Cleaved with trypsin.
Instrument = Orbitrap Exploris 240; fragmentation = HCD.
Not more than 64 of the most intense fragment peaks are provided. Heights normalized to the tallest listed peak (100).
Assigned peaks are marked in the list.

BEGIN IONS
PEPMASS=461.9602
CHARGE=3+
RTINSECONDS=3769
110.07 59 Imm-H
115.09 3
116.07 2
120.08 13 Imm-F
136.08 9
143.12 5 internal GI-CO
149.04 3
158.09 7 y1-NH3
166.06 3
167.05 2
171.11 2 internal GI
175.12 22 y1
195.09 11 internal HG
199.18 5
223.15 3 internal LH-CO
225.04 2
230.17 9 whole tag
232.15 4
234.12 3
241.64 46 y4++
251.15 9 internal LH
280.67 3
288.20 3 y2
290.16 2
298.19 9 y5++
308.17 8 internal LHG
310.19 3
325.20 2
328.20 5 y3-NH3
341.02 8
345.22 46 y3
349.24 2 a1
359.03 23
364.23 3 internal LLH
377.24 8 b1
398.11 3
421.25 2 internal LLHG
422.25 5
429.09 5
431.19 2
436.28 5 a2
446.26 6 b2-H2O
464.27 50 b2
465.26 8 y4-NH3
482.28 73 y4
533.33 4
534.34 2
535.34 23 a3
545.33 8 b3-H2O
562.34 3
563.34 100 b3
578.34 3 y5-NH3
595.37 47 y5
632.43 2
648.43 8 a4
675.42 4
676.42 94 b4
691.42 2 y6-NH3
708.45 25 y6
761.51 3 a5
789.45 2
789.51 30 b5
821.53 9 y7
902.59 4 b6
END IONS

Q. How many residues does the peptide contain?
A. It has 10 residues.

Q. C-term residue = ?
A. Arginine (R).

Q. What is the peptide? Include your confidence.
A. [+229.1629]-FSVLLLHGIR
Reliability: 0.99

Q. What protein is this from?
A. Putative protein-lysine deacylase ABHD14B (Abhd14b, Q8VCR7), residues 33 to 42.

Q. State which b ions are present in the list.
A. b1, b2, b3, b4, b5 and b6.

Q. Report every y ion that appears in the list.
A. y1, y2, y3, y4, y5, y6 and y7.

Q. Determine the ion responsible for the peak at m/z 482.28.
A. Peak at m/z 482.28, assigned y4: the last 4 residues (HGIR), charge 1+.